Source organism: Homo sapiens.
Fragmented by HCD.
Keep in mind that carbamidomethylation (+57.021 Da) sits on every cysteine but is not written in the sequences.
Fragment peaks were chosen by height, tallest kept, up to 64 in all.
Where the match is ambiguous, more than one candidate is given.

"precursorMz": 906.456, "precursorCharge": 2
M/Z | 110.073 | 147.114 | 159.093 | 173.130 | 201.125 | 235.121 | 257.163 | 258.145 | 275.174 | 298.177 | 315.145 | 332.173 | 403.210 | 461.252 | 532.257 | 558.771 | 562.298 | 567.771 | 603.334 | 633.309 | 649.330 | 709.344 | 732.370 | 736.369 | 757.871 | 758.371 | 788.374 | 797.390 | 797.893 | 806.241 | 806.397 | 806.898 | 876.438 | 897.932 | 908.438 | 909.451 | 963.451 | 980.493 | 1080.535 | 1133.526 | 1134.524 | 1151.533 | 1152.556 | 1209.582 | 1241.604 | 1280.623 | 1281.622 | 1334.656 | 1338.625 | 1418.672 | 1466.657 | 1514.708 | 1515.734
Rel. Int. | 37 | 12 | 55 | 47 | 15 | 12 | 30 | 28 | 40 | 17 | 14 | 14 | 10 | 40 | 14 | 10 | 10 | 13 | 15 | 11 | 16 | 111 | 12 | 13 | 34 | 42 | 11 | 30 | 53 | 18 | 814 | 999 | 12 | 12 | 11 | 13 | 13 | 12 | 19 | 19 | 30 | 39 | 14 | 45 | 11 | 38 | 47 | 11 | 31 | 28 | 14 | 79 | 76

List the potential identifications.
SLPPHAETATASSTWQK
Chance of being right: 0.99
Close rivals: none

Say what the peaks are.
m/z 110.073: imm(H)
m/z 147.114: y1
m/z 159.093: imm(W)
m/z 173.130: a2
m/z 201.125: b2
m/z 235.121: PH internal
m/z 257.163: y2-H2O
m/z 258.145: y2-NH3
m/z 275.174: y2
m/z 298.177: b3
m/z 315.145: WQ internal
m/z 332.173: PPH internal
m/z 403.210: PPHA internal
m/z 461.252: y3
m/z 532.257: y10-NH3++
m/z 562.298: y4
m/z 603.334: b6
m/z 649.330: y5
m/z 709.344: y13++
m/z 732.370: b7
m/z 736.369: y6
m/z 757.871: y14++
m/z 758.371: y14++ isotope
m/z 797.390: y15-H2O++
m/z 797.893: y15-NH3++
m/z 806.397: y15++
m/z 806.898: y15++ isotope
m/z 897.932: p-NH3++
m/z 908.438: y8
m/z 1080.535: y10
m/z 1209.582: y11
m/z 1280.623: y12
m/z 1281.622: y12 isotope
m/z 1514.708: y14

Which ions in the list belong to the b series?
b2, b3, b6 and b7.

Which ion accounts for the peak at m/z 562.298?
The peak at m/z 562.298 is assigned to y4, which represents the last 4 residues (TWQK), charge 1+.

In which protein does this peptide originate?
Nuclear receptor-binding factor 2 (NRBF2, Q96F24), residues 229 to 245.